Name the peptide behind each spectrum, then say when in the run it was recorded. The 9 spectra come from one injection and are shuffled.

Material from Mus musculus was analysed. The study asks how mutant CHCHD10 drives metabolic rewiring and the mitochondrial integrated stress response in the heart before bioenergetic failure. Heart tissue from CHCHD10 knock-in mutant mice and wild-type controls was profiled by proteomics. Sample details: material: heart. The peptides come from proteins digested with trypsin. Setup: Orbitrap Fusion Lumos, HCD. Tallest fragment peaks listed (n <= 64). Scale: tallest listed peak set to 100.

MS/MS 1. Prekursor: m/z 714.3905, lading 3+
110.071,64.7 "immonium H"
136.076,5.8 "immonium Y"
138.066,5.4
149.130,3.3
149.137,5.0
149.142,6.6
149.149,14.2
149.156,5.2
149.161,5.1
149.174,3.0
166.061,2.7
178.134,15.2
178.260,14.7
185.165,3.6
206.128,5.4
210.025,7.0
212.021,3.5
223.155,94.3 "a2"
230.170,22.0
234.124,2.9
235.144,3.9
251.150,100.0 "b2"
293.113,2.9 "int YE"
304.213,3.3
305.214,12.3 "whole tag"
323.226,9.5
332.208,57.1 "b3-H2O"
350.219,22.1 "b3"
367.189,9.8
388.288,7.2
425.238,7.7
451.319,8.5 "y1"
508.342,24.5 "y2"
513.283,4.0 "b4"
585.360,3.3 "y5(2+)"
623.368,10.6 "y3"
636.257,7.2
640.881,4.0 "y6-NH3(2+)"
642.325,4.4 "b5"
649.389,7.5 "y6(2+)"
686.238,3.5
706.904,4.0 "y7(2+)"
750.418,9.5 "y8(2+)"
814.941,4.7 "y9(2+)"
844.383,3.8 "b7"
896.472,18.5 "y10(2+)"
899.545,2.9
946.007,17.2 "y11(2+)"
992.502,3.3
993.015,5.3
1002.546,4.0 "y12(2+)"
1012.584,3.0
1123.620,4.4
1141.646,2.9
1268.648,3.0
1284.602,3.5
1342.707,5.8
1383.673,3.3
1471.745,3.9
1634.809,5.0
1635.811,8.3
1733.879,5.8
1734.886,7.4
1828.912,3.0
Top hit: HLVYESDQNK[+304.2071]DGK[+304.2071], almost certain, 99%
Retention time: 18.2 min

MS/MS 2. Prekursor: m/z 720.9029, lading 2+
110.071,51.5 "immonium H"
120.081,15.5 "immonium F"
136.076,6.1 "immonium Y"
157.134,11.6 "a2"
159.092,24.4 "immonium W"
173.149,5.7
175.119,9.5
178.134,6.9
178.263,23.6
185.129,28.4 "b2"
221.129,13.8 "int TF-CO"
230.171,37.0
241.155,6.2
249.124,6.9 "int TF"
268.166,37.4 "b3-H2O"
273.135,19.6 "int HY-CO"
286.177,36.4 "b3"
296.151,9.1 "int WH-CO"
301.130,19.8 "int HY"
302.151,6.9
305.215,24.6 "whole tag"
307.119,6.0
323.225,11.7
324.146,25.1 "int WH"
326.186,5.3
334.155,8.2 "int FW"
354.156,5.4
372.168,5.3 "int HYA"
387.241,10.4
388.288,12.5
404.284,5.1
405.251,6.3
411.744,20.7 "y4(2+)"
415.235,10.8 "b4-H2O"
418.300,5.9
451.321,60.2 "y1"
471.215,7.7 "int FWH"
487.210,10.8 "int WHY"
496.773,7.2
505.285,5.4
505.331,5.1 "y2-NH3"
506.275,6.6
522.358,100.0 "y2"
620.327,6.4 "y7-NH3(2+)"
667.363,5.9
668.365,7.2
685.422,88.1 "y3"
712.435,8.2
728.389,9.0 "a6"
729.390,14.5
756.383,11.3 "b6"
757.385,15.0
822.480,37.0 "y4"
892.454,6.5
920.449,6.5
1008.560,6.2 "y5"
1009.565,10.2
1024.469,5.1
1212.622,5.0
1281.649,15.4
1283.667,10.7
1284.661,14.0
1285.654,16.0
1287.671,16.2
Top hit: LATFWHYAK[+304.2071], almost certain, 99%
Retention time: 52.0 min

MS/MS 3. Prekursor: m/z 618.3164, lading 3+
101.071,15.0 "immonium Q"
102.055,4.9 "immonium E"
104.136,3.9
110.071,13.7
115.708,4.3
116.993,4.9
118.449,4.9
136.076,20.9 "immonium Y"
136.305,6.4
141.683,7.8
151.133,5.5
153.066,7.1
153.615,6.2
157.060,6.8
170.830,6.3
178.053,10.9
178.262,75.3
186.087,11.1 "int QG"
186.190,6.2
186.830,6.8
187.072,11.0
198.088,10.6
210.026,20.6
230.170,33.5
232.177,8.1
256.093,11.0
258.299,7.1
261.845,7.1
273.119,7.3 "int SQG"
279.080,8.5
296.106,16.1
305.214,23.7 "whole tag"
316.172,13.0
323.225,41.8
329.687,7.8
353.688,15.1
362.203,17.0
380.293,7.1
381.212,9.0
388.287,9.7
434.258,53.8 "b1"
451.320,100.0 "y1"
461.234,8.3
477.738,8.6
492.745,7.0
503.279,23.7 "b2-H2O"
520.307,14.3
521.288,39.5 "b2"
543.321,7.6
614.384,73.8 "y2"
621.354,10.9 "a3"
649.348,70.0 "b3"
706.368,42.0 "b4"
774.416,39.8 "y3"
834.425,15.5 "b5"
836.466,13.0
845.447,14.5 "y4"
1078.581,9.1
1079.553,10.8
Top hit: [+304.2071]-ESQGQSSAC[+57.0215]YK[+304.2071], almost certain, 99%
Retention time: 18.5 min

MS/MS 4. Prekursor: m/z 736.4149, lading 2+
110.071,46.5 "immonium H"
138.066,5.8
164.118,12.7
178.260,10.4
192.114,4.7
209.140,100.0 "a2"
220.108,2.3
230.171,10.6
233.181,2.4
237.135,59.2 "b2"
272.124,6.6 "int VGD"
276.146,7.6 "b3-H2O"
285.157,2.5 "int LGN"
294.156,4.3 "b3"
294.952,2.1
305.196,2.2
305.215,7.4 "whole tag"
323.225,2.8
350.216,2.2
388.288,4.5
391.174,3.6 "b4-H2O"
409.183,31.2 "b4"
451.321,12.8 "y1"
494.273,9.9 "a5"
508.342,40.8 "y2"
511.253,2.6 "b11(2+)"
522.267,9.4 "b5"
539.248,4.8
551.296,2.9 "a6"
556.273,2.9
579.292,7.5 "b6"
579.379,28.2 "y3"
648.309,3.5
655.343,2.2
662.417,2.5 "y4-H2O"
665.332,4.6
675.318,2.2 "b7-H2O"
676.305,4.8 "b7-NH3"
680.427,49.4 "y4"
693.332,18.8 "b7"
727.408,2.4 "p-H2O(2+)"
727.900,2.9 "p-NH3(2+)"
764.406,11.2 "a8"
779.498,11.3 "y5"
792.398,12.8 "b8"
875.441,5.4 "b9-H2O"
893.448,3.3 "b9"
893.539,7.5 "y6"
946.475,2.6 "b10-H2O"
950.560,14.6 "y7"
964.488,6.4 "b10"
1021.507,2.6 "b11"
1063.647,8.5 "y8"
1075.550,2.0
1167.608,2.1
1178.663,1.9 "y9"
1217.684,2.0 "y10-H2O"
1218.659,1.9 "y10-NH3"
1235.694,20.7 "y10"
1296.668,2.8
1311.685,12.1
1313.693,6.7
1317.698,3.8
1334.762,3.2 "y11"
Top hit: HVGDLGNVTAGK[+304.2071], almost certain, 99%
Retention time: 25.1 min

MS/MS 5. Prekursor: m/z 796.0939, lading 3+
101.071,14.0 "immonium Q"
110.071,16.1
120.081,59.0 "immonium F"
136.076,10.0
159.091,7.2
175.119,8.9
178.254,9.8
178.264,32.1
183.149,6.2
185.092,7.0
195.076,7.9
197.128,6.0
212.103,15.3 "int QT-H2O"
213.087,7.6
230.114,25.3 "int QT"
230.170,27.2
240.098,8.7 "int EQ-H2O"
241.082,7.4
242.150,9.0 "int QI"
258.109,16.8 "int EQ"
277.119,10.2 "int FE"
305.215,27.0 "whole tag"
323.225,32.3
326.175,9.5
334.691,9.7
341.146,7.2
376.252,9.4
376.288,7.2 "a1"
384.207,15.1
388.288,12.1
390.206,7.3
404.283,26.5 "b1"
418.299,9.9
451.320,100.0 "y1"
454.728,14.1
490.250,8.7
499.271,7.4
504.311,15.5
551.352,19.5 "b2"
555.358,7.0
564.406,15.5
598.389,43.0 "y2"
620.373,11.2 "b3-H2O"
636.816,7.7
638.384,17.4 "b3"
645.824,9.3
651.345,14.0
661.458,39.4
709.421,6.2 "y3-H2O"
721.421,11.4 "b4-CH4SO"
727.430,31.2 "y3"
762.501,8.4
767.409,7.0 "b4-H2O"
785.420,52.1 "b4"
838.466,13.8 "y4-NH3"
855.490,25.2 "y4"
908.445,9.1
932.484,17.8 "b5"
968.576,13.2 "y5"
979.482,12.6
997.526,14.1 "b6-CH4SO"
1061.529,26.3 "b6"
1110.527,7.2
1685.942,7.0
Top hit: [+304.2071]-VFSM[+15.9949]FEQTQIQEFK[+304.2071], almost certain, 99%
Retention time: 85.2 min

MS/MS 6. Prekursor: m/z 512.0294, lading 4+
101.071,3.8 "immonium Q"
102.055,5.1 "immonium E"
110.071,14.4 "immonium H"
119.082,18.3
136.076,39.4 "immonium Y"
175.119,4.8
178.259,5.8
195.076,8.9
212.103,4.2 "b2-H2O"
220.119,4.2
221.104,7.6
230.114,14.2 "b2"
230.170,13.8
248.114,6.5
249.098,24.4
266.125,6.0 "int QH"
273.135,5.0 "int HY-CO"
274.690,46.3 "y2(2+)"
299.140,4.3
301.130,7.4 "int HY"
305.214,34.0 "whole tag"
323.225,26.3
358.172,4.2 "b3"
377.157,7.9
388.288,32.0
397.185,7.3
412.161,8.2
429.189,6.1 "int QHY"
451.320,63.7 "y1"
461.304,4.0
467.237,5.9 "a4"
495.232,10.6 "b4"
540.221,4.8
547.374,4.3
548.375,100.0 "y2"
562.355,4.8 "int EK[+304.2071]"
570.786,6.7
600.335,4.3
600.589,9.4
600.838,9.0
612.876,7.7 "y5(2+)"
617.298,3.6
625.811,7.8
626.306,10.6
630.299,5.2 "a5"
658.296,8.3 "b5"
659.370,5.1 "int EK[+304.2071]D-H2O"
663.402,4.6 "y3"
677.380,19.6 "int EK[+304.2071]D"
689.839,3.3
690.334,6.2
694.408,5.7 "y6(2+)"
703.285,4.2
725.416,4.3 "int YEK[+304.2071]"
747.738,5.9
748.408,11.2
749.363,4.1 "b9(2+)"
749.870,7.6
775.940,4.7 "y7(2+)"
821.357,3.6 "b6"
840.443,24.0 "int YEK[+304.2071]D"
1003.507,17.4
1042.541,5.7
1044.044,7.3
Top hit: TQQHYYEK[+304.2071]DPK[+304.2071], almost certain, 99%
Retention time: 17.2 min

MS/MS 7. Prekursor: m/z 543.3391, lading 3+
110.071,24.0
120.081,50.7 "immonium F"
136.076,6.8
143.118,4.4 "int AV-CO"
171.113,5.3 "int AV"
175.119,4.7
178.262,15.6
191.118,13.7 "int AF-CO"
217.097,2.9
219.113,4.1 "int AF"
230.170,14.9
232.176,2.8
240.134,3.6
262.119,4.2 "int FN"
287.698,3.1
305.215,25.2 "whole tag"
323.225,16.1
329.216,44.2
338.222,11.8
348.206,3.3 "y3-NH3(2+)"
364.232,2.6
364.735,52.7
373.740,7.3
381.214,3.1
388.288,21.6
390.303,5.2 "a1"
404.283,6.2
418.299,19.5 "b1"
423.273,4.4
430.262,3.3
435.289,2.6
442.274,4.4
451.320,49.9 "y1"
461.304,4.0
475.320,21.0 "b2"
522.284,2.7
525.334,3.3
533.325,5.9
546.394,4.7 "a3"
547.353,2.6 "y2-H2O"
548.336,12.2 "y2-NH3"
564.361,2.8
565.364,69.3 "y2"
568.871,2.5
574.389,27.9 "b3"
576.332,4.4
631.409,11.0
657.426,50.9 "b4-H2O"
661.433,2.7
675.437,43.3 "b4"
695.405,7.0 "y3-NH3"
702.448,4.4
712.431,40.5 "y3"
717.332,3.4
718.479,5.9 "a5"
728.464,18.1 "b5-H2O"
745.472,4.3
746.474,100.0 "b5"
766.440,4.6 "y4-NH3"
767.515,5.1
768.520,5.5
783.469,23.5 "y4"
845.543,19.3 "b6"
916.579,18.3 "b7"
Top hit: [+304.2071]-IGVTAVAFNK[+304.2071], almost certain, 99%
Retention time: 66.6 min

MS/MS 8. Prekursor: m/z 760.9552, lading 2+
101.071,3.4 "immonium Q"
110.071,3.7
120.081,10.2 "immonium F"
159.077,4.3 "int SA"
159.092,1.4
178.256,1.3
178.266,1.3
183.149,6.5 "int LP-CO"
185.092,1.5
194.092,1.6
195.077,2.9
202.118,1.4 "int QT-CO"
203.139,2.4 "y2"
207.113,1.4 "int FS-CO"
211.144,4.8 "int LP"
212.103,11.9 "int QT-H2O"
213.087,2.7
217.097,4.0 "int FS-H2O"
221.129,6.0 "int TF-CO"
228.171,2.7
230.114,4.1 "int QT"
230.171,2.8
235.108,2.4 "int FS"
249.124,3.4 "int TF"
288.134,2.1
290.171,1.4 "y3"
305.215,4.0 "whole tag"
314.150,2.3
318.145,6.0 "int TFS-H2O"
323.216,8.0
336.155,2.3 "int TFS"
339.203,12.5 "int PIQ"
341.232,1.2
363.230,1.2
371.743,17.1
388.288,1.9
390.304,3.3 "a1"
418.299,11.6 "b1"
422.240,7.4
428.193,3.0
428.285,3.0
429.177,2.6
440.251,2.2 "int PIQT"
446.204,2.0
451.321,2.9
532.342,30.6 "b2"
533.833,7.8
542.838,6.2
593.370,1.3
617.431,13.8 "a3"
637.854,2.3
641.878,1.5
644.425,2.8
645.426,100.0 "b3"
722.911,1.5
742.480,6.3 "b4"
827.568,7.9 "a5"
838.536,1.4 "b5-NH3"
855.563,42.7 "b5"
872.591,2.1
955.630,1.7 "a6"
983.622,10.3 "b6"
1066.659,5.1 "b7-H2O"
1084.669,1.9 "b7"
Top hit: [+304.2071]-INLPIQTFSAL, almost certain, 99%
Retention time: 111.9 min

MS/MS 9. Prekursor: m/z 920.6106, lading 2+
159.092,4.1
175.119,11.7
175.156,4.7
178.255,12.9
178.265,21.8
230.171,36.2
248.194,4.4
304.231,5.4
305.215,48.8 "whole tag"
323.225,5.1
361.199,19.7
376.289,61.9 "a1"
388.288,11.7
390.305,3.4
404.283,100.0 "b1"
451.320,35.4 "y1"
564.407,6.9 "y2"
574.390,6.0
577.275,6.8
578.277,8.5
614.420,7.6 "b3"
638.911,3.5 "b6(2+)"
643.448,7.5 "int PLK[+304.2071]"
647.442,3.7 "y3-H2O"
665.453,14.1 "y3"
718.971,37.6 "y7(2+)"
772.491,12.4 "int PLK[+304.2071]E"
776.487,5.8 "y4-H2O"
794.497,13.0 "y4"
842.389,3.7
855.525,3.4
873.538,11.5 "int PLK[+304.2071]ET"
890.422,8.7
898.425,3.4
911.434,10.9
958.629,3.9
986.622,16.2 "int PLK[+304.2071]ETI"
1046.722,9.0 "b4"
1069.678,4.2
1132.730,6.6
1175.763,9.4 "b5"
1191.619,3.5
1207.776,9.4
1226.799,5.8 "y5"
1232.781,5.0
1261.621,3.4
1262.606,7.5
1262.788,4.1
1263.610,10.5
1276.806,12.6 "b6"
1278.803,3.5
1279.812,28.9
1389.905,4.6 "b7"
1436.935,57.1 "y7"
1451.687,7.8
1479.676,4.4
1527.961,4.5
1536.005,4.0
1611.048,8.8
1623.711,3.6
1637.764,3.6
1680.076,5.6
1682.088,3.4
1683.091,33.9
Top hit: [+304.2071]-VPLK[+304.2071]ETIK[+304.2071], almost certain, 99%
Retention time: 51.8 min